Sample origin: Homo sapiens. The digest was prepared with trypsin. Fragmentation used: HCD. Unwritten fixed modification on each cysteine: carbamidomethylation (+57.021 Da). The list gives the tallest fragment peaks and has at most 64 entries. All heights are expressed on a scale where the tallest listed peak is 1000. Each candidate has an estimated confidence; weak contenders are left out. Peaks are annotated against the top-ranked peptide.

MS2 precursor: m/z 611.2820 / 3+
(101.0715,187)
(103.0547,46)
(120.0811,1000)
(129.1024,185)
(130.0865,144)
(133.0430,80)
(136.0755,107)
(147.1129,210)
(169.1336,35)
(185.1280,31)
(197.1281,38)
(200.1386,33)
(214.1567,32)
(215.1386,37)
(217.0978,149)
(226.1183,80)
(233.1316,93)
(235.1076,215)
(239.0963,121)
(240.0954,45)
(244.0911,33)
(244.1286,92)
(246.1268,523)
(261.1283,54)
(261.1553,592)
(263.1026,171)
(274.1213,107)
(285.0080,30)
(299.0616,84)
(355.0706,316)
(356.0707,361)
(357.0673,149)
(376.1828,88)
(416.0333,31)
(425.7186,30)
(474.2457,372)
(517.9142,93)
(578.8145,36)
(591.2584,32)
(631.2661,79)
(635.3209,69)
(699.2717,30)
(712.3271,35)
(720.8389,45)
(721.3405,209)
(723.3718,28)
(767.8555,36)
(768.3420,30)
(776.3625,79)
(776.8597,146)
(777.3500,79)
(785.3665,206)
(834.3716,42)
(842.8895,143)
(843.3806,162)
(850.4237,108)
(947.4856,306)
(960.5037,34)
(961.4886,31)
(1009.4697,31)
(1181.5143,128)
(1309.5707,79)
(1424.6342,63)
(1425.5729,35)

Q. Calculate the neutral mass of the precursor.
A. From (m/z − 1.00728) × 3 we get 1830.824 Da.

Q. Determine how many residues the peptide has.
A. Residues: 15.

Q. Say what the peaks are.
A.
147.11,y1+
261.16,y2+
376.18,y3+
699.27,y5+
635.32,y10++
721.34,y12++
785.37,y13++
842.89,y14++
263.10,b2+
843.38,b14++
129.10,y1-H2O+
130.09,y1-NH3+
244.13,y2-NH3+
1424.63,y12-NH3+
712.33,y12-H2O++
776.36,y13-H2O++
776.86,y13-NH3++
777.35,b13-H2O++
834.37,b14-H2O++
235.11,a2+
244.09,internal DQ
101.07,immonium Q
120.08,immonium F
133.04,immonium C(cam)
136.08,immonium Y

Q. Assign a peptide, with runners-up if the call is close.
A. FDQGDTTRLVCYN[+0.9840]NK - firm, 98%